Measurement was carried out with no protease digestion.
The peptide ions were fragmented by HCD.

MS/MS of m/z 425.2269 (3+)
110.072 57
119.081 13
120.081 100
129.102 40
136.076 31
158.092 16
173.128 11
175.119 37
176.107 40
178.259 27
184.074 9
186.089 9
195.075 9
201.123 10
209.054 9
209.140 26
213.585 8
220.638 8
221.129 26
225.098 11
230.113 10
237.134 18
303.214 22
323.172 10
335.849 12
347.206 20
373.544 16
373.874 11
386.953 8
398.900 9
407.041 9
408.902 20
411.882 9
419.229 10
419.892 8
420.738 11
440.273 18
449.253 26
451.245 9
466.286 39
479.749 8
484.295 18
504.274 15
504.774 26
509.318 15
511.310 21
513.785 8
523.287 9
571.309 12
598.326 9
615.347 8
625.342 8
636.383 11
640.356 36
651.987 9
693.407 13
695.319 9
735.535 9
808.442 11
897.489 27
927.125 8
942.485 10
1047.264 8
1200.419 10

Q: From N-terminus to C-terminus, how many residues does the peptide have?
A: Number of residues: 11.

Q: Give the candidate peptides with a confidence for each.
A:
- FTQGSIEAHKR - 99%

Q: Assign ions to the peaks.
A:
mz,ion
110.07,Imm-H
120.08,Imm-F
158.09,y1-NH3
173.13,internal SI-CO
175.12,y1
201.12,internal SI
220.64,y3++
221.13,a2
230.11,internal TQ
303.21,y2
420.74,y7++
440.27,y3
449.25,y8++
504.27,y9-H2O++
511.31,y4
640.36,y5
897.49,y8

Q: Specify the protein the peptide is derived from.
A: Dipeptidyl peptidase 3 (DPP3, Q9NY33), residues 285 to 295.

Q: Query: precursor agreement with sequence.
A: The calculated m/z comes out at 425.2264, for an error of +1.1 ppm.